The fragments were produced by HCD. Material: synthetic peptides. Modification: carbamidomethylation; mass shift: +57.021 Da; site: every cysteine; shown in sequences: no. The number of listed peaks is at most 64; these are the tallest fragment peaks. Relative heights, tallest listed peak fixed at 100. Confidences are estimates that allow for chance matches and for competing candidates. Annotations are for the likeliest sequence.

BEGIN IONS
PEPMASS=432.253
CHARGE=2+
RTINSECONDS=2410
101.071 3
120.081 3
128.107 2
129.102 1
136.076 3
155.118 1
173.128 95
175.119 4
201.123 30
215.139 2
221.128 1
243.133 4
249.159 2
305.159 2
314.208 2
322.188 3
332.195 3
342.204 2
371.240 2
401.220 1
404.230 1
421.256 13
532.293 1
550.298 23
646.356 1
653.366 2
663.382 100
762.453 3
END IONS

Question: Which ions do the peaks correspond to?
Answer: 663.38: y_5, 173.13: a_2, 201.12: b_2, 550.30: y_4, 421.26: y_3, 175.12: y_1, 243.13: internal LE, 332.20: y_5^2, 762.45: y_6, 322.19: y_2, 120.08: imm(F), 215.14: internal LE-CO, 314.21: b_3, 305.16: y_2-NH3, 342.20: internal VLE, 532.29: y_4-H2O, 404.23: y_3-NH3, 646.36: y_5-NH3

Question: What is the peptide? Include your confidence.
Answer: TVLEVFR (99%)

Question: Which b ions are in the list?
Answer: b2 and b3.

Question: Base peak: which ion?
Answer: The peak at m/z 663.382 is assigned to y_5, which represents the last 5 residues (LEVFR), charge 1+.